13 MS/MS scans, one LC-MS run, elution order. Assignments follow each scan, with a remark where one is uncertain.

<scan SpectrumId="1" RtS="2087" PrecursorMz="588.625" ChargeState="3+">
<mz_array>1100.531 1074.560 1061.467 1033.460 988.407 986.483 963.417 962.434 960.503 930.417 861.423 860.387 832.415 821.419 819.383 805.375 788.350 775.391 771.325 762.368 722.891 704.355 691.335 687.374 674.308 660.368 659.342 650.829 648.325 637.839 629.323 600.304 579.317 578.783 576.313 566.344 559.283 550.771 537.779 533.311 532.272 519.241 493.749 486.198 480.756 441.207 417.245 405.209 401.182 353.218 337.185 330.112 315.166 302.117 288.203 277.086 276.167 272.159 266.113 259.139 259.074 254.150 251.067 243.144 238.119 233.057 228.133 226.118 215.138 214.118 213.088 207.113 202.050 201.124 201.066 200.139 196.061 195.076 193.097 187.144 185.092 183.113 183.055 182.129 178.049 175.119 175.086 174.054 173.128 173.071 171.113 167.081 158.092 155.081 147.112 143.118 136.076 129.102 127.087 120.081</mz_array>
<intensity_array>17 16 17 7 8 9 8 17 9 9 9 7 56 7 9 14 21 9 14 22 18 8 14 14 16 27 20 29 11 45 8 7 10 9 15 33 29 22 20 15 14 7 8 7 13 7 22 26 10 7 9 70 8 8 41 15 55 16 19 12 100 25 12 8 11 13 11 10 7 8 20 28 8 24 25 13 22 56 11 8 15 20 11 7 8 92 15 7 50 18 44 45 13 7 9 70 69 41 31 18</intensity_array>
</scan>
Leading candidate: no peptide assigned

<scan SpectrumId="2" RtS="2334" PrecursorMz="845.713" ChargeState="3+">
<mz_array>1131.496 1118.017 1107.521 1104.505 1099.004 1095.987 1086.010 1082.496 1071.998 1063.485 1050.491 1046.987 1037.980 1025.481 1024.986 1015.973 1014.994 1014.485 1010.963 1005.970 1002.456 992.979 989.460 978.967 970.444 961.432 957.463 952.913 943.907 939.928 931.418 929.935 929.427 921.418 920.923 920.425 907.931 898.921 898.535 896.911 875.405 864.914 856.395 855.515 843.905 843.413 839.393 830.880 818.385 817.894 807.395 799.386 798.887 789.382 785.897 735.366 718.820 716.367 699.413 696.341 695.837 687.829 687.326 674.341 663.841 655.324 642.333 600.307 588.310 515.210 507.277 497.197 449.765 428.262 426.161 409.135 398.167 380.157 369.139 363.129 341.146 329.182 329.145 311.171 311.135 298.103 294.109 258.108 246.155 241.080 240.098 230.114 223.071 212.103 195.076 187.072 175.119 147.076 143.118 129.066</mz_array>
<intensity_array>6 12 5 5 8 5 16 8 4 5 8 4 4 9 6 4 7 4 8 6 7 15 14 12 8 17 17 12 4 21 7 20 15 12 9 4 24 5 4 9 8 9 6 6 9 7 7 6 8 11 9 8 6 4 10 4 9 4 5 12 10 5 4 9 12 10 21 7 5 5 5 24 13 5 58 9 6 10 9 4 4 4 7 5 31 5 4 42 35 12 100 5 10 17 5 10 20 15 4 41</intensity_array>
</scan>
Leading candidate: no reliable match

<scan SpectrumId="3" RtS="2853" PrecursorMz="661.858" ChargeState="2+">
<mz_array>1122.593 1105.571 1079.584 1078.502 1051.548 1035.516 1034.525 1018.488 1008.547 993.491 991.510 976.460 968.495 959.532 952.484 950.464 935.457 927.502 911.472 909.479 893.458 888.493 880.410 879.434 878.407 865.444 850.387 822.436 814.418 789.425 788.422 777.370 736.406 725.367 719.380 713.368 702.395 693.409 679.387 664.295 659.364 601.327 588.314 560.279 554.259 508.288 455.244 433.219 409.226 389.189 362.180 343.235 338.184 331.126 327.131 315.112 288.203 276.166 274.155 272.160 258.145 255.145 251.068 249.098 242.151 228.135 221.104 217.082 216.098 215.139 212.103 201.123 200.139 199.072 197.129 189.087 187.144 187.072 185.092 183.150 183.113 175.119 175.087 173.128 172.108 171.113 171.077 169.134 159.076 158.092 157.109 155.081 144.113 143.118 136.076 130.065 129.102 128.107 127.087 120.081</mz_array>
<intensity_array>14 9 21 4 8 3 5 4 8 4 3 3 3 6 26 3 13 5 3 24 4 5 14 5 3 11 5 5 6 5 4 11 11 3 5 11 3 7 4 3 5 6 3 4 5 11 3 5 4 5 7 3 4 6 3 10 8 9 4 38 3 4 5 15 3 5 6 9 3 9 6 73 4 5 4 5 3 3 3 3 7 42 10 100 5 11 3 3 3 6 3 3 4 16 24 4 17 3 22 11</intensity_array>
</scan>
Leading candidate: TVAVSEGK(carb)GYLR
Confidence: good
Ions assigned: 136.076 -> imm Y, 143.118 -> internal VA-CO, 157.109 -> y1-H2O+, 158.092 -> y1-NH3+, 159.076 -> internal EG-CO, 171.113 -> internal VA, 173.128 -> a2+, 175.119 -> y1+, 183.113 -> b2-H2O+, 187.072 -> internal EG, 189.087 -> internal SE-CO, 199.072 -> internal SE-H2O, 201.123 -> b2+, 217.082 -> internal SE, 258.145 -> internal AVS, 272.160 -> b3+, 288.203 -> y2+, 508.288 -> y4+, 679.387 -> y5+, 719.380 -> y6-NH3+, 736.406 -> y6+, 865.444 -> y7+, 935.457 -> y8-NH3+, 952.484 -> y8+, 1018.488 -> b10-NH3+, 1034.525 -> y9-NH3+, 1035.516 -> b10+, 1051.548 -> y9+, 1105.571 -> y10-NH3+, 1122.593 -> y10+

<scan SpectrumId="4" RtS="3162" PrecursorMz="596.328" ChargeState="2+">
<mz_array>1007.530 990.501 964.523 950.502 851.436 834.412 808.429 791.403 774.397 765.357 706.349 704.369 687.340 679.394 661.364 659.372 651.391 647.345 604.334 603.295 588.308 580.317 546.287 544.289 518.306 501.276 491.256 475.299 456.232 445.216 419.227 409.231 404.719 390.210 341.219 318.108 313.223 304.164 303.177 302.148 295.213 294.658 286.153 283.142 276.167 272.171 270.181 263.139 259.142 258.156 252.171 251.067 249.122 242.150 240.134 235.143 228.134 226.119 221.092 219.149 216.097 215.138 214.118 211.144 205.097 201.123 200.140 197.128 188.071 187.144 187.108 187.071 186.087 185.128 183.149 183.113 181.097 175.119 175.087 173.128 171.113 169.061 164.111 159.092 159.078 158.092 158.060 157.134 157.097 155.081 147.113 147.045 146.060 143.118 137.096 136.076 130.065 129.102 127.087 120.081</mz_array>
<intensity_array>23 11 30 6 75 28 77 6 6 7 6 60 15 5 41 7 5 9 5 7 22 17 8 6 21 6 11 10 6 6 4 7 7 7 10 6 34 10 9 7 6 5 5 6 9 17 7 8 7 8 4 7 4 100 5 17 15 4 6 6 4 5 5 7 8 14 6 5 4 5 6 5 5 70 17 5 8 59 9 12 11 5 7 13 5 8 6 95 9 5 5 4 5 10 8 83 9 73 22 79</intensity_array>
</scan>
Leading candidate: ALGVFGEAK(carb)TR
Confidence: good
Ions assigned: 120.081 -> imm F, 129.102 -> internal GV-CO, 143.118 -> internal LG-CO, 157.097 -> internal GV, 157.134 -> a2+, 158.092 -> y1-NH3+, 159.078 -> internal GE-CO, 169.061 -> internal GE-H2O, 171.113 -> internal LG, 175.119 -> y1+, 185.128 -> b2+, 187.071 -> internal GE, 205.097 -> internal FG, 242.150 -> b3+, 258.156 -> y2-H2O+, 259.142 -> y2-NH3+, 270.181 -> internal LGV, 276.167 -> y2+, 304.164 -> internal GVF, 313.223 -> a4+, 341.219 -> b4+, 501.276 -> y4-NH3+, 518.306 -> y4+, 647.345 -> y5+, 687.340 -> y6-NH3+, 704.369 -> y6+, 834.412 -> y7-NH3+, 851.436 -> y7+, 950.502 -> y8+, 990.501 -> y9-NH3+, 1007.530 -> y9+

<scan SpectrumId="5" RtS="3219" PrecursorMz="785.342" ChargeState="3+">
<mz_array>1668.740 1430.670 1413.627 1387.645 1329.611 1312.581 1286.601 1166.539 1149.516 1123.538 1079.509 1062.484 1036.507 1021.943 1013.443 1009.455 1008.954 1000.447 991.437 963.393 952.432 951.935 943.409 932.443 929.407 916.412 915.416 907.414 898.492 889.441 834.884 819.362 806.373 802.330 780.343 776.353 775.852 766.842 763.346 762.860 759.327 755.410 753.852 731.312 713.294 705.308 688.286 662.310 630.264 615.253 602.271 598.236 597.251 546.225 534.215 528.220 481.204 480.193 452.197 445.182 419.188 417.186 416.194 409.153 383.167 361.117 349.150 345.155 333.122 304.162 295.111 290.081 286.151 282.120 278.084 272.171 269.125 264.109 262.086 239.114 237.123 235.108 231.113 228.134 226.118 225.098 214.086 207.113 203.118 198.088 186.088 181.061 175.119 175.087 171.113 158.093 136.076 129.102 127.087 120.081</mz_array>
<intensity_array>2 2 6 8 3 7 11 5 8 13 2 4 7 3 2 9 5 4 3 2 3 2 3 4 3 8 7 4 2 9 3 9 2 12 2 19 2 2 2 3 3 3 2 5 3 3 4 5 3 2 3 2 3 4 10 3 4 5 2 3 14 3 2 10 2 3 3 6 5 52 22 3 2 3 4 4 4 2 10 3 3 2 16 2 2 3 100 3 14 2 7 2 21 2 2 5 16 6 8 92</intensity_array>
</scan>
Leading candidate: no reliable match

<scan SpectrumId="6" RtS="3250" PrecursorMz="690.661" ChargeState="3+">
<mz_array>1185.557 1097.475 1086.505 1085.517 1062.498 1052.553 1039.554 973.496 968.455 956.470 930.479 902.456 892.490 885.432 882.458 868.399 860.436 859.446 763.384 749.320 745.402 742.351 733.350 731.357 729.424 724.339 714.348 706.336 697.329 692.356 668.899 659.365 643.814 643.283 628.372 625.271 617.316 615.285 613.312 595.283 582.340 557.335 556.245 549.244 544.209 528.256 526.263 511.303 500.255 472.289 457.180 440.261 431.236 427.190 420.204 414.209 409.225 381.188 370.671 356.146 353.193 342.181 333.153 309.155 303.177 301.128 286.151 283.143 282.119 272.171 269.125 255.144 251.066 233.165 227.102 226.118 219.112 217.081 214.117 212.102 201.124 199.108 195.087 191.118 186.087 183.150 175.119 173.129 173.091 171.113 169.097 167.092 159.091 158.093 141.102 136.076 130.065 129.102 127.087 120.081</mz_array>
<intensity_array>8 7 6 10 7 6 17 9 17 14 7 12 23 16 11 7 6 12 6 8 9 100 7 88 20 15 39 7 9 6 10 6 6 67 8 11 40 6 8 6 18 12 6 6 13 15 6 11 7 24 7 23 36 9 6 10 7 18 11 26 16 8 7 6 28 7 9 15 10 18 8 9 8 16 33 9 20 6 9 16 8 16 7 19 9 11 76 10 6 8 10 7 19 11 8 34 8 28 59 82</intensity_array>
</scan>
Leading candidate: VSGHFDVPEEAK(carb)NWQQR
Confidence: good
Ions assigned: 120.081 -> imm F, 158.093 -> y1-NH3+, 159.091 -> imm W, 167.092 -> internal GH-CO, 169.097 -> b2-H2O+, 175.119 -> y1+, 195.087 -> internal GH, 199.108 -> internal PE-CO, 226.118 -> b3-H2O+, 227.102 -> internal PE, 282.119 -> internal SGH, 286.151 -> y2-NH3+, 301.128 -> internal NW, 303.177 -> y2+, 353.193 -> a4+, 356.146 -> internal PEE, 381.188 -> b4+, 414.209 -> y3-NH3+, 420.204 -> b8++, 431.236 -> y3+, 457.180 -> internal GHFD, 528.256 -> b5+, 549.244 -> b10++, 615.285 -> a6+, 617.316 -> y4+, 625.271 -> b6-H2O+, 643.283 -> b6+, 714.348 -> y11++, 724.339 -> b7-H2O+, 731.357 -> y5+, 742.351 -> b7+, 885.432 -> y6-NH3+, 902.456 -> y6+, 956.470 -> y7-NH3+, 968.455 -> b9+, 973.496 -> y7+, 1085.517 -> y8-NH3+

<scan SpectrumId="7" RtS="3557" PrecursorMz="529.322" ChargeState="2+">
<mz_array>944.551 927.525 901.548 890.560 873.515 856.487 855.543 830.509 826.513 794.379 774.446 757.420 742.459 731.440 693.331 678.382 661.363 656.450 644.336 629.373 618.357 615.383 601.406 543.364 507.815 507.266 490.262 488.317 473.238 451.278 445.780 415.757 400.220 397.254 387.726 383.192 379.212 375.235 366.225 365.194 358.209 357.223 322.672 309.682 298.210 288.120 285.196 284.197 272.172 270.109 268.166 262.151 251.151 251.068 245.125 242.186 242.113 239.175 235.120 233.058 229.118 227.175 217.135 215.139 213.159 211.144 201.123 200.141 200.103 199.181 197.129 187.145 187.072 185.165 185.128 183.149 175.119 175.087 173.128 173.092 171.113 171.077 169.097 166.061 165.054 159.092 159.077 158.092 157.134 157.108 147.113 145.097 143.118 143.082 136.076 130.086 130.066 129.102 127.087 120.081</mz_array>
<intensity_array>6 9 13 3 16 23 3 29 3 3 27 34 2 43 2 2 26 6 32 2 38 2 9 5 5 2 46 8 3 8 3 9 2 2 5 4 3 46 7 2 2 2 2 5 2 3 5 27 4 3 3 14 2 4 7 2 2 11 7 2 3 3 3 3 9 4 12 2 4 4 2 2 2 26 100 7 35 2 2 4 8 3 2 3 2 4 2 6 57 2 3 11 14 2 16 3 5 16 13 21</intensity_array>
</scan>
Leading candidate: LAVLK(carb)DLSR
Confidence: good
Ions assigned: 143.118 -> internal AV-CO, 157.108 -> y1-H2O+, 157.134 -> a2+, 158.092 -> y1-NH3+, 171.113 -> internal AV, 173.128 -> internal LS-CO, 175.119 -> y1+, 185.128 -> b2+, 185.165 -> internal VL-CO, 201.123 -> internal LS, 213.159 -> internal VL, 229.118 -> internal DL, 245.125 -> y2-NH3+, 262.151 -> y2+, 284.197 -> b3+, 322.672 -> y5-NH3++, 357.223 -> y3-H2O+, 358.209 -> y3-NH3+, 375.235 -> y3+, 379.212 -> y6-NH3++, 387.726 -> y6++, 400.220 -> internal LK(carb)D, 473.238 -> y4-NH3+, 490.262 -> y4+, 644.336 -> y5-NH3+, 661.363 -> y5+, 757.420 -> y6-NH3+, 774.446 -> y6+, 856.487 -> y7-NH3+, 873.515 -> y7+, 927.525 -> y8-NH3+, 944.551 -> y8+

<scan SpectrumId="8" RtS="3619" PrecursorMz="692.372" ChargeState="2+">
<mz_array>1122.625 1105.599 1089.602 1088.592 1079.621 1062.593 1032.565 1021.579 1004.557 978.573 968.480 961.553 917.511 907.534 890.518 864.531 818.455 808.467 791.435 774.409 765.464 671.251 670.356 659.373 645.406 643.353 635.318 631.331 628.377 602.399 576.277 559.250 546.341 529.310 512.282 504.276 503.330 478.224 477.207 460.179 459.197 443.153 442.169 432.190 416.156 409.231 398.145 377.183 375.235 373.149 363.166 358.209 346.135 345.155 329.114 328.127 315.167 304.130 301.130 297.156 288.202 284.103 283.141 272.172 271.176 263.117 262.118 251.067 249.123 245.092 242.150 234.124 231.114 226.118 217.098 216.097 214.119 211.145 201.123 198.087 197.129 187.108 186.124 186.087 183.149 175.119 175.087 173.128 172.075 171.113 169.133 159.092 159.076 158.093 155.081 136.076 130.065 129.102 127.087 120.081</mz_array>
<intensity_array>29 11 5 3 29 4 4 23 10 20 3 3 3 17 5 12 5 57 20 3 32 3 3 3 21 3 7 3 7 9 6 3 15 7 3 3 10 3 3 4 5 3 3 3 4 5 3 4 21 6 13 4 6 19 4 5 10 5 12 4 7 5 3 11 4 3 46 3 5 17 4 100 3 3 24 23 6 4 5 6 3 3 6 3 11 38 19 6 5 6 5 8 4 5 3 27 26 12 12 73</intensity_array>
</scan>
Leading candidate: NFTNVYVK(carb)SLR
Confidence: good
Ions assigned: 120.081 -> imm F, 136.076 -> imm Y, 158.093 -> y1-NH3+, 173.128 -> internal SL-CO, 175.119 -> y1+, 186.124 -> internal NV-CO, 198.087 -> internal TN-H2O, 201.123 -> internal SL, 214.119 -> internal NV, 216.097 -> internal TN, 231.114 -> internal FT-H2O, 234.124 -> a2+, 245.092 -> b2-NH3+, 249.123 -> internal FT, 262.118 -> b2+, 271.176 -> y2-NH3+, 288.202 -> y2+, 297.156 -> internal TNV-H2O, 315.167 -> internal TNV, 345.155 -> b3-H2O+, 358.209 -> y3-NH3+, 363.166 -> b3+, 375.235 -> y3+, 377.183 -> internal NVY, 459.197 -> b4-H2O+, 460.179 -> b4-NH3+, 477.207 -> b4+, 529.310 -> y4-NH3+, 546.341 -> y4+, 559.250 -> b5-NH3+, 576.277 -> b5+, 628.377 -> y5-NH3+, 645.406 -> y5+, 791.435 -> y6-NH3+, 808.467 -> y6+, 907.534 -> y7+, 1004.557 -> y8-NH3+, 1021.579 -> y8+, 1105.599 -> y9-NH3+, 1122.625 -> y9+

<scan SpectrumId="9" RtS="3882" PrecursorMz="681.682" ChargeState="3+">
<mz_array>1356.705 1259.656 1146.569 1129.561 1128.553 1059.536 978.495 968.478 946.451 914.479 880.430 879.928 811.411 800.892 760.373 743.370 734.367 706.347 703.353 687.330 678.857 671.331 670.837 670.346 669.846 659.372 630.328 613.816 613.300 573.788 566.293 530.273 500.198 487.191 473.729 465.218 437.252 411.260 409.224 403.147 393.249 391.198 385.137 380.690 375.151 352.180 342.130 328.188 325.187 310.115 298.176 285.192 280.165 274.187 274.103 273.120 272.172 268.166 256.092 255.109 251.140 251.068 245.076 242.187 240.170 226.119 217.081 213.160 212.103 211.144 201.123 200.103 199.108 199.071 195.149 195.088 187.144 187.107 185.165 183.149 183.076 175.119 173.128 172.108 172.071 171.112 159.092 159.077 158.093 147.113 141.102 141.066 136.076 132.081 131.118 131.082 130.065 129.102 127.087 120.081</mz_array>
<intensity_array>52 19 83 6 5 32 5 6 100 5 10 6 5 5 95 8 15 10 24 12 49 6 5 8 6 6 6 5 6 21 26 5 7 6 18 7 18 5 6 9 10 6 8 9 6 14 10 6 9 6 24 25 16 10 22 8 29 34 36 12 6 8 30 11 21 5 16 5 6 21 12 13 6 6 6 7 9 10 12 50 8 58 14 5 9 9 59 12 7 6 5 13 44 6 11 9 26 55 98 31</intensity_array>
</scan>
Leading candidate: LK(carb)GTDEPISLWGHEYVR
Confidence: good
Ions assigned: 131.082 -> internal GT-CO, 136.076 -> imm Y, 141.066 -> internal GT-H2O, 158.093 -> y1-NH3+, 159.077 -> internal GT, 159.092 -> imm W, 173.128 -> internal IS-CO, 175.119 -> y1+, 183.149 -> internal PI-CO, 195.088 -> internal GH, 199.071 -> internal TD-H2O, 201.123 -> internal IS, 211.144 -> internal PI, 217.081 -> internal TD, 245.076 -> internal DE, 256.092 -> internal GTD-H2O, 268.166 -> b2-NH3+, 274.103 -> internal GTD, 274.187 -> y2+, 280.165 -> internal PIS-H2O, 285.192 -> b2+, 298.176 -> internal PIS, 325.187 -> b3-NH3+, 342.130 -> internal DEP, 352.180 -> y5++, 380.690 -> y6++, 403.147 -> internal GTDE, 411.260 -> internal PISL, 437.252 -> y3+, 465.218 -> y7-NH3++, 473.729 -> y7++, 487.191 -> internal GHEY, 530.273 -> y8++, 566.293 -> y4+, 573.788 -> y9++, 630.328 -> y10++, 669.846 -> y11-H2O++, 670.346 -> y11-NH3++, 678.857 -> y11++, 687.330 -> b6+, 703.353 -> y5+, 734.367 -> y12-H2O++, 760.373 -> y6+, 800.892 -> y13++, 879.928 -> y15++, 880.430 -> y15++ isotope, 946.451 -> y7+, 1059.536 -> y8+, 1128.553 -> y9-H2O+, 1129.561 -> y9-H2O+ isotope, 1146.569 -> y9+, 1259.656 -> y10+, 1356.705 -> y11+

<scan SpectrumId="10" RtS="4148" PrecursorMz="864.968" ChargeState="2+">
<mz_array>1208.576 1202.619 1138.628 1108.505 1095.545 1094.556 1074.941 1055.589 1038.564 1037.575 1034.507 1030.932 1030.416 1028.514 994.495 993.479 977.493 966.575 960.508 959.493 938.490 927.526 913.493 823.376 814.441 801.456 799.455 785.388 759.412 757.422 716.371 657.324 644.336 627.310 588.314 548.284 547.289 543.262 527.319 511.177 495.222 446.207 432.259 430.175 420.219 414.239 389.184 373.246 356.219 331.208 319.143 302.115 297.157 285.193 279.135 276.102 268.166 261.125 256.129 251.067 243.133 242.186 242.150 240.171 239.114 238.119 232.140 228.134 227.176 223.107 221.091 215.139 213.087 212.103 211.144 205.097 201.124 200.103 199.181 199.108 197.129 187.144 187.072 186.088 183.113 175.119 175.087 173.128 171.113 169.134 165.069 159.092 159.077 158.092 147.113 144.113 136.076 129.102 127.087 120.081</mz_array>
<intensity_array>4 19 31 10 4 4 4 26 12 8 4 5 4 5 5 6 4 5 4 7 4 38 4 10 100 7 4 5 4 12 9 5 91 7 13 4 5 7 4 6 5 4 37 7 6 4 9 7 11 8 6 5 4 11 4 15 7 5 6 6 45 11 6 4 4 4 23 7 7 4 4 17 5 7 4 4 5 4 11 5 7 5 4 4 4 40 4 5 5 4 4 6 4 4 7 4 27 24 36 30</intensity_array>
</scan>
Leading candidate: none found

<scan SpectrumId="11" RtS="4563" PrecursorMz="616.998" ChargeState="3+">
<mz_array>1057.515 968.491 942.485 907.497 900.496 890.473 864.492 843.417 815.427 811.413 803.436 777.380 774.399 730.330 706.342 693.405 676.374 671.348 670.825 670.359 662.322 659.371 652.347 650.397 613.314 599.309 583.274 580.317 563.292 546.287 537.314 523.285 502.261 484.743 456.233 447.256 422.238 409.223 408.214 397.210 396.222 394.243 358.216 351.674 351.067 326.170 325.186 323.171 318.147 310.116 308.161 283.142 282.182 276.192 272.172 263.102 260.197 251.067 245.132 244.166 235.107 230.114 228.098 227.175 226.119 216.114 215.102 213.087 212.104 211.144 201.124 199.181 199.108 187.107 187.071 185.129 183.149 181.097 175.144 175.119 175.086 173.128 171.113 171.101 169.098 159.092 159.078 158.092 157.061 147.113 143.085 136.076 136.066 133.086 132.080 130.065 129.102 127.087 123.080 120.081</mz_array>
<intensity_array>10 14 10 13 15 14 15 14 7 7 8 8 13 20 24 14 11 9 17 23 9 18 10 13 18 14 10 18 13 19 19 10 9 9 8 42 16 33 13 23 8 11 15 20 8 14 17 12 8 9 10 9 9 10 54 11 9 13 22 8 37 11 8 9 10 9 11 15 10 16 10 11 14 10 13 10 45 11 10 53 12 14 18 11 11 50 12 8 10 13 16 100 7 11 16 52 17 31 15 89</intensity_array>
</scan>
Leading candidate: LAM(ox)HNFLVDVIK(carb)AYR
Confidence: good
Ions assigned: 120.081 -> imm F, 136.076 -> imm Y, 158.092 -> y1-NH3+, 175.119 -> y1+, 185.129 -> b2+, 409.223 -> y3+, 563.292 -> y4-NH3+, 580.317 -> y4+, 583.274 -> b5+, 676.374 -> y5-NH3+, 693.405 -> y5+, 730.330 -> b6+, 815.427 -> a7+, 843.417 -> b7+, 890.473 -> y7-NH3+, 907.497 -> y7+, 942.485 -> b8+, 1057.515 -> b9+

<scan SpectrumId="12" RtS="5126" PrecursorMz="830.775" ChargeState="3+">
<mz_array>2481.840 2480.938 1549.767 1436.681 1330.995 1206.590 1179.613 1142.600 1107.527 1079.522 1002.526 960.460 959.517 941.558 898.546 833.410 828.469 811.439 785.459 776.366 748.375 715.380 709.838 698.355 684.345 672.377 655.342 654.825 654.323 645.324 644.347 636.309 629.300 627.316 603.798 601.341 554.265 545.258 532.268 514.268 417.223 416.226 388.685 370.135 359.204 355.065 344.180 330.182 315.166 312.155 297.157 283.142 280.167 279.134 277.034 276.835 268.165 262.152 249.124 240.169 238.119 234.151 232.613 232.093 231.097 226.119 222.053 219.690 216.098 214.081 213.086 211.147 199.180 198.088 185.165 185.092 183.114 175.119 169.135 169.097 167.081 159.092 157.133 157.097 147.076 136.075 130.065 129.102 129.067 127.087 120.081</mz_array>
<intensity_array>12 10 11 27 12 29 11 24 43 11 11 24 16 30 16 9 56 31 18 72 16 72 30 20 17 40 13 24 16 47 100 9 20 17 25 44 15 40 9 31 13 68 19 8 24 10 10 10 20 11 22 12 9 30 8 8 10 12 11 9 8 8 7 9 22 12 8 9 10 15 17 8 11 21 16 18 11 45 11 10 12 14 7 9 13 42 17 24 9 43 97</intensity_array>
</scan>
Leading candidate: RSEQQFPSFVTELLLAGK(carb)GPSR
Confidence: good
Ions assigned: 120.081 -> imm F, 129.067 -> internal AG, 157.097 -> internal PS-CO, 167.081 -> internal PS-H2O, 175.119 -> y1+, 185.092 -> internal PS, 213.086 -> internal TE-H2O, 231.097 -> internal TE, 262.152 -> y2+, 344.180 -> internal TEL, 359.204 -> y3+, 388.685 -> b6++, 416.226 -> y4+, 545.258 -> b9-H2O++, 554.265 -> b9++, 603.798 -> b10++, 627.316 -> y6-NH3+, 629.300 -> b5+, 644.347 -> y6+, 645.324 -> b11-H2O++, 654.323 -> b11++, 654.825 -> b11++ isotope, 698.355 -> y7-NH3+, 709.838 -> b12-H2O++, 715.380 -> y7+, 748.375 -> a6+, 776.366 -> b6+, 811.439 -> y8-NH3+, 828.469 -> y8+, 941.558 -> y9+, 960.460 -> b8+, 1079.522 -> a9+, 1107.527 -> b9+, 1206.590 -> b10+, 1436.681 -> b12+, 1549.767 -> b13+

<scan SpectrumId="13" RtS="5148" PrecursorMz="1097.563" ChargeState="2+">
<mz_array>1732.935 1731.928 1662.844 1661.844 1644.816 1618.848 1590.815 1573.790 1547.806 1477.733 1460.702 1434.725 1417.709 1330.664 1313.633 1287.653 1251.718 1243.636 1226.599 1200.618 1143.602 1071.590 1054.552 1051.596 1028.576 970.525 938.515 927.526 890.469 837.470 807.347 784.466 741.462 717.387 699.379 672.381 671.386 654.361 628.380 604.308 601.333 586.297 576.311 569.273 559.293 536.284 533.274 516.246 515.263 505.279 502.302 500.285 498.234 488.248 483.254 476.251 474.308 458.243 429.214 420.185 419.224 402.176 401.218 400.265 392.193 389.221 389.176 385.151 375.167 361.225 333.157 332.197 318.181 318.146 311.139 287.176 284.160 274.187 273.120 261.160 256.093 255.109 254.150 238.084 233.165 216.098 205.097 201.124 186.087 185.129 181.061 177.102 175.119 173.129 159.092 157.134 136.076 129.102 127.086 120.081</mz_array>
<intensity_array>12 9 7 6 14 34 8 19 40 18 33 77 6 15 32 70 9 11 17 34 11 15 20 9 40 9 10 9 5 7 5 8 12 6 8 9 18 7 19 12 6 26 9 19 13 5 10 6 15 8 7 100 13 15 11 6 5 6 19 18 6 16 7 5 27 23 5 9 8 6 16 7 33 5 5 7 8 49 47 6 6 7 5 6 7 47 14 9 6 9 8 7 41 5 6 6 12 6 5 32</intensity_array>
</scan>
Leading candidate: SQGFLALFSGDTGEIK(carb)PEVR
Confidence: speculative
Ions assigned: 120.081 -> imm F, 157.134 -> internal LA-CO, 175.119 -> y1+, 177.102 -> internal GF-CO, 185.129 -> internal LA, 186.087 -> internal QG, 205.097 -> internal GF, 216.098 -> b2+, 233.165 -> internal FL-CO, 255.109 -> b3-H2O+, 256.093 -> b3-NH3+, 261.160 -> internal FL, 273.120 -> b3+, 274.187 -> y2+, 318.181 -> internal GFL, 332.197 -> internal FLA, 333.157 -> internal QGF, 389.221 -> internal GFLA, 392.193 -> a4+, 402.176 -> b4-H2O+, 420.185 -> b4+, 483.254 -> y4-NH3+, 500.285 -> y4+, 505.279 -> a5+, 515.263 -> b5-H2O+, 516.246 -> b5-NH3+, 533.274 -> b5+, 576.311 -> a6+, 586.297 -> b6-H2O+, 604.308 -> b6+, 654.361 -> y5-NH3+, 671.386 -> y5+, 699.379 -> b7-H2O+, 717.387 -> b7+, 784.466 -> y6+, 970.525 -> y8+, 1054.552 -> y9-NH3+, 1071.590 -> y9+, 1226.599 -> y11-NH3+, 1243.636 -> y11+, 1313.633 -> y12-NH3+, 1330.664 -> y12+, 1460.702 -> y13-NH3+, 1477.733 -> y13+, 1573.790 -> y14-NH3+, 1590.815 -> y14+, 1644.816 -> y15-NH3+, 1661.844 -> y15+, 1662.844 -> y15+ isotope

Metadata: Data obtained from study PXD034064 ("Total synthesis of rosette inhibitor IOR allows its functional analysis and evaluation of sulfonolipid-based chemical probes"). The protein sample was treated with trypsin for digestion.